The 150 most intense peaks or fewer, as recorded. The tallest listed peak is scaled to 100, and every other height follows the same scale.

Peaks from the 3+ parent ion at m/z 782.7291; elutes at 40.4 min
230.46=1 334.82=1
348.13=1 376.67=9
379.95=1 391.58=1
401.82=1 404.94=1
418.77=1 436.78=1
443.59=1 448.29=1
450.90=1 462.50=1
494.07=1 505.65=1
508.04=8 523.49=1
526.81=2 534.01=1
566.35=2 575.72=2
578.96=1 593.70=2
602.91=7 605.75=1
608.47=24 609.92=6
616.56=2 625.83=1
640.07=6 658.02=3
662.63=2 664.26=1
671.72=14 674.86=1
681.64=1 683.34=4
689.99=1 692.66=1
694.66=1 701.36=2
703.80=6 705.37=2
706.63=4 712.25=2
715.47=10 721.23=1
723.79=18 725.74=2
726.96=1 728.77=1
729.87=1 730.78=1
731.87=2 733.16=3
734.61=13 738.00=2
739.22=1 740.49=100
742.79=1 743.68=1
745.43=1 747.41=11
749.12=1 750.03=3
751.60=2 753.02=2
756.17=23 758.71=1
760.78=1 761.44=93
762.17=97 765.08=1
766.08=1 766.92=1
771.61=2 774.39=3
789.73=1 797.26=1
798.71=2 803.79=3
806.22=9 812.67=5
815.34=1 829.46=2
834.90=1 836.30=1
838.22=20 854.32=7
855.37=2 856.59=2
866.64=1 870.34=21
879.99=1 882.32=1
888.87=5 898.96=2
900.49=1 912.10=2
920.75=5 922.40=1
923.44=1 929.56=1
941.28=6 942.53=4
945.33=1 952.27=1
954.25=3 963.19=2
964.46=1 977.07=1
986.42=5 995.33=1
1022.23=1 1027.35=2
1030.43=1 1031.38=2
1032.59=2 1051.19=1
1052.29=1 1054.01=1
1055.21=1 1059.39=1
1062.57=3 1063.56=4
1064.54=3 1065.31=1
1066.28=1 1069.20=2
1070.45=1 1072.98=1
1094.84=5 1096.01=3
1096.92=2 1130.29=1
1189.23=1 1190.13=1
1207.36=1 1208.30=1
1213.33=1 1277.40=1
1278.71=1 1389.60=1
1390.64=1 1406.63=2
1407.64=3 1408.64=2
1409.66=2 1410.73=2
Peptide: [TMT6plex]-GRPM[Oxidation]VISSGM[Oxidation]QSMDTMK[TMT6plex] (confidence 95%)
PTMs: a TMT 6/10/11-plex tag on the N-terminus, oxidation on M4, oxidation on M10 and a TMT 6/10/11-plex tag on K17
Elemental formula: C90[13C]8H170N24[15N]2O31S4
Theoretical neutral mass: 2345.1617 Da
Matched intensity: 13%
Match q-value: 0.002
Source protein: N-acetylneuraminate-9-phosphate synthase (NANS, Q9NR45)
Location: 150-166
Identified fragments:
- y3, 608.47
- y10-H2O^2, 671.72
- y4-H2O, 705.37
- y11-H2O^2, 715.47
- b13^2, 812.67
- y5, 854.32
- y5 isotope, 855.37
- b14^2, 870.34
- y6, 941.28

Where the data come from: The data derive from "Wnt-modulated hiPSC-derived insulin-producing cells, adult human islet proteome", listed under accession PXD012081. The specimen is from Homo sapiens. Recorded for this sample: run type: fraction series; material: hiPSC-derived pancreatic endocrine cells and adult pancreatic islets (mixed in TMT pool); extract: basic pH reversed-phase peptide fraction. Proteolytic enzyme: trypsin. Instrument: Orbitrap Fusion (fragmentation by CID). Fragment tolerance: 0.5 m/z.